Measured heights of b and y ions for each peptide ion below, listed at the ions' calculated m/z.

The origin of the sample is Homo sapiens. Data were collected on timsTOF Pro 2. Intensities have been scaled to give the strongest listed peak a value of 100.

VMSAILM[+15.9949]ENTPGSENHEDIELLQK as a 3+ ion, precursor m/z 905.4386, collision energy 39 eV
318.148;100% b3
1242.600;84% y22++
1163.565;79% y20++
804.897;77% y14++
1107.023;71% y19++
1042.967;71% b19++
1164.030;66% b21++
1106.522;62% b10
1199.084;48% y21++
1476.671;39% b14
1050.481;38% y18++
987.536;32% y8
630.382;30% y5
502.269;15% b5

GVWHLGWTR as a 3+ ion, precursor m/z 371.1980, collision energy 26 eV
519.267;100% y4
632.352;68% y5
478.248;65% y7++
276.167;60% y2
469.238;52% b8++
385.209;42% y6++
650.341;38% b6
462.246;37% y3
769.410;26% y6

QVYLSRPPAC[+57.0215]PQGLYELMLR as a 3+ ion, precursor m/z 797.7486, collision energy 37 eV
1082.556;100% y18++
610.329;75% y10++
1001.024;68% y17++
690.344;67% y11++
994.539;57% y8
824.433;55% y6
391.198;49% b3
822.915;47% y14++
1219.650;46% y10
504.282;46% b4
419.243;43% y3
944.482;40% y16++
228.134;38% b2
1122.598;37% y9
661.370;36% y5
747.415;36% b6
727.864;36% b13++
937.518;36% y7
699.353;35% b12++
1012.557;33% b9
900.966;28% y15++
1132.090;26% y19++
532.328;23% y4
1172.588;11% b10

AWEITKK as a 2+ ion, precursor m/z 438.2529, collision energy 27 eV
618.382;100% y5
489.340;78% y4
804.461;62% y6
387.166;60% b3
376.255;58% y3

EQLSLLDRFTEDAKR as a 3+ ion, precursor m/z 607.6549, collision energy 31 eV
725.886;100% y12++
782.428;82% y13++
682.370;43% y11++
625.828;38% y10++
569.286;32% y9++
602.322;24% b10++
258.108;13% b2
511.773;11% y8++
489.278;11% y4
846.457;10% y14++
458.225;10% b4
371.193;9% b3
433.722;9% y7++
866.437;8% y7
955.521;8% b8
684.393;6% b6
303.214;6% y2
374.251;6% y3
719.368;6% y6
618.321;5% y5

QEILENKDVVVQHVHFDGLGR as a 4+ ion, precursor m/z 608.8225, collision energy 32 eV
682.365;100% y12++
402.246;64% y4
801.400;59% y7
632.831;57% y11++
731.899;35% y13++
789.413;31% y14++
401.204;29% y7++
519.267;25% y9++
517.273;25% y5
535.280;24% b9++
258.108;23% b2
975.003;23% y17++
371.193;21% b3
583.297;21% y10++
1152.608;21% y20++
1165.586;20% y10
450.738;17% y8++
1037.528;17% y9
1264.655;16% y11
484.277;15% b4
900.469;15% y8
664.341;14% y6
1069.552;14% b9
1031.545;13% y18++
727.362;12% b6
970.484;11% b8
853.460;10% y15++
910.482;3% y16++

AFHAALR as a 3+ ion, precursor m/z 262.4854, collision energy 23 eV
430.277;100% y4
284.172;78% y5++
356.172;52% b3
567.336;46% y5
359.240;41% y3
288.203;31% y2
611.330;6% b6

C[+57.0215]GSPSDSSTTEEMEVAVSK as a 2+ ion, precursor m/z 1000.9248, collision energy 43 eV
333.213;100% y3
980.363;62% b10
604.203;55% b6
404.250;55% y4
1021.487;50% y9
1369.488;49% b13
1599.705;48% y15
892.444;44% y8
1597.599;42% b15
632.361;39% y6
503.319;38% y5
1238.448;36% b12
402.144;8% b4